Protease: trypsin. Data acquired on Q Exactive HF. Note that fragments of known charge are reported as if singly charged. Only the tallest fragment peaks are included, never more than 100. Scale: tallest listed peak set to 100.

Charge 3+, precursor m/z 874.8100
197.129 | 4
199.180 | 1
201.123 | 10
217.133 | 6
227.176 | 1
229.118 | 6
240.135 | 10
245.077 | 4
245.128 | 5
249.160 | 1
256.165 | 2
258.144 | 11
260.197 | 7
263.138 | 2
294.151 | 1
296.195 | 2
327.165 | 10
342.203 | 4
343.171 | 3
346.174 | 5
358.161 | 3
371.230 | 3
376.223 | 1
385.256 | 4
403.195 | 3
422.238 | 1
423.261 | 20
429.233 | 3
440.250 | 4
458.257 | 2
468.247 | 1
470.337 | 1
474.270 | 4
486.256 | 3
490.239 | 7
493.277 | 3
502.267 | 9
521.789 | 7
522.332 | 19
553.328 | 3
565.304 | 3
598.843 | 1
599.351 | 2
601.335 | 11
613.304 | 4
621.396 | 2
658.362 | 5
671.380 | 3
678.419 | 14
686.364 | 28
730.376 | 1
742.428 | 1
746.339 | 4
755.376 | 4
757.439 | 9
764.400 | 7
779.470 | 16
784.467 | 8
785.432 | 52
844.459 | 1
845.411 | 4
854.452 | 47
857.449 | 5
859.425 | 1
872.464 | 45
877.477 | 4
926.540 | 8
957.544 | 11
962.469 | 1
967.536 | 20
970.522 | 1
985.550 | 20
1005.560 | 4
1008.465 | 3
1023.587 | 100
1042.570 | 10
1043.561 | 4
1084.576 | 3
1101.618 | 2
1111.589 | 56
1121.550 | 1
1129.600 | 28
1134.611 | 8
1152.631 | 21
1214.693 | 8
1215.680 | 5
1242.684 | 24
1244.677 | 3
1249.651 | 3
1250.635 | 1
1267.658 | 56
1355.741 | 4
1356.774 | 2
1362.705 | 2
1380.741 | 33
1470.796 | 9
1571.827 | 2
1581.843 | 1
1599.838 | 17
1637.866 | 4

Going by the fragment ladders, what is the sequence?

Since the precursor at m/z 874.8100 has charge 3+, its neutral mass is 2621.408 Da.

y ions: C-terminus first, starting mass water plus a proton (19.018):
y2 260.197: +241.179 = maybe K + L/I; order not shown
y3 423.261: +163.064 = Y
y4 522.332: +99.071 = V
y5 621.396: +99.064 = V
y6 678.419: +57.023 = G
y7 779.470: +101.051 = T
y8 926.540: +147.070 = F
y9 1023.587: +97.047 = P
y10 1152.631: +129.044 = E
y11 1267.658: +115.027 = D
y12 1380.741: +113.083 = L/I
y 1637.866: +257.125 = maybe A + W, or E + K; order not shown
Delta mass, final y ion to intact peptide (MH+): 984.55 = an unresolved gap

b series, reading in from the N-terminus, initial value a proton (1.007):
b 343.171: +342.164 = maybe R + W; order not shown
b 490.239: +147.068 = F
b 686.364: +196.125 = maybe P + V; order not shown
b 785.432: +99.068 = V
b 872.464: +87.032 = S
b 985.550: +113.086 = L/I
b 1042.570: +57.020 = G
b 1129.600: +87.030 = S
b 1242.684: +113.084 = L/I
b 1470.796: +228.112 = maybe D + L/I, or E + V, or M + P; order not shown
b 1599.838: +129.042 = E

Combined: {342.164}F{196.125}VSLGSLLDEPFTGVVY{241.179}. These steps give only the mass of each gap. I and L are not distinguished.

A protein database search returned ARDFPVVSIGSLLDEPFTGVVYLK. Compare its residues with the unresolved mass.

ARD weighs 342.165, for the gap of 342.164.
PV weighs 196.121, for the gap of 196.125.
LK weighs 241.179, for the gap of 241.179.
Total: 2621.410 Da calculated, 2621.408 Da from the precursor.

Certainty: 99%
What each peak is:
260.197  y2+
423.261  y3+
522.332  y4+
621.396  y5+
678.419  y6+
779.470  y7+
926.540  y8+
1023.587  y9+
1152.631  y10+
1267.658  y11+
1380.741  y12+
1637.866  y15+
343.171  b3+
490.239  b4+
294.151  b5++
686.364  b6+
785.432  b7+
872.464  b8+
985.550  b9+
493.277  b9++
1042.570  b10+
521.789  b10++
1129.600  b11+
565.304  b11++
1242.684  b12+
1470.796  b14+
1599.838  b15+
1134.611  y10-H2O+
1249.651  y11-H2O+
1250.635  y11-NH3+
854.452  b8-H2O+
967.536  b9-H2O+
1111.589  b11-H2O+
757.439  a7+
1214.693  a12+
197.129  internal PV
199.180  internal LL-CO
201.123  internal SI
217.133  internal FP-CO
227.176  internal LL
229.118  internal LD
240.135  internal SIG-H2O
245.077  internal DE
245.128  internal FP
256.165  internal GVV
258.144  internal SIG
263.138  internal VY
296.195  internal PVV
342.203  internal LLD
346.174  internal PFT
358.161  internal LDE
371.230  internal IGSL
376.223  internal VYL
403.195  internal PFTG
429.233  internal SLLD
502.267  internal PFTGV
601.335  internal PFTGVV